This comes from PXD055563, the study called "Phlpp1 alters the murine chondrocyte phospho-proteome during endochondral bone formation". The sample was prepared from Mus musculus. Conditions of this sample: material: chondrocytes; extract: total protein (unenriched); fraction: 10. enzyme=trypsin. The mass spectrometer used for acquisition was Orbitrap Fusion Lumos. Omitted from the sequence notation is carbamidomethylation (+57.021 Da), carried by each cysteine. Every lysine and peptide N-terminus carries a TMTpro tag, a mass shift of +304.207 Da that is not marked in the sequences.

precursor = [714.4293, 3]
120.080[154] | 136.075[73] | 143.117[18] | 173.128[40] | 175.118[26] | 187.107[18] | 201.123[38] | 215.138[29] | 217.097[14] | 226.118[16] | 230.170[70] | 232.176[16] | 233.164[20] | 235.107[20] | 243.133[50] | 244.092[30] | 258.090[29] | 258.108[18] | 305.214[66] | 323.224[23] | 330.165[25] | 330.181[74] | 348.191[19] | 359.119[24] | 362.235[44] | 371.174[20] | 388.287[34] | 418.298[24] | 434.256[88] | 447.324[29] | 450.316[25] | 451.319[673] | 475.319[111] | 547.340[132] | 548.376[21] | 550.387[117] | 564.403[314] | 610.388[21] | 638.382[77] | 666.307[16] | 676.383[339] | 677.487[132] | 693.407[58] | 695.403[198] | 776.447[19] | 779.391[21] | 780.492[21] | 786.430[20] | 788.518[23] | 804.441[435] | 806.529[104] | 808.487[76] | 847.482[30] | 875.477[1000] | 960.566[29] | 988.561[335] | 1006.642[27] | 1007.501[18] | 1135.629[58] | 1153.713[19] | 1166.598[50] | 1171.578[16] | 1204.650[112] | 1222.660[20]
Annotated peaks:
b5	875.477
y1	451.319
b4	804.441
b3	676.383
b6	988.561
y2	564.403
Imm-F	120.080
y3	677.487
b2	547.340
b8-H2O	1204.650
y4	806.529
b1	434.256
internal-IFS-H2O	330.181
cleaved tag	305.214
b7	1135.629
internal-LE	243.133
internal-SL-CO	173.128
internal-SL	201.123
a5	847.482
internal-LE-CO	215.138
a6	960.566
y6	1006.642
internal-SLE	330.165
y4-H2O	788.518
internal-FS	235.107
b4-H2O	786.430
b8	1222.660
y7	1153.713
internal-IFS	348.191
a4	776.447
internal-EQ	258.108
internal-FS-H2O	217.097
Best hit: ELEQAIFSLELLK, 0.99
PTMs: only the fixed ones
Explained intensity: 77%
Cleavages seen: 12 of 12
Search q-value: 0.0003
Source protein: Unconventional myosin-IXa (Myo9a, Q8C170)
Residues: 1280-1292
Organism: Mus musculus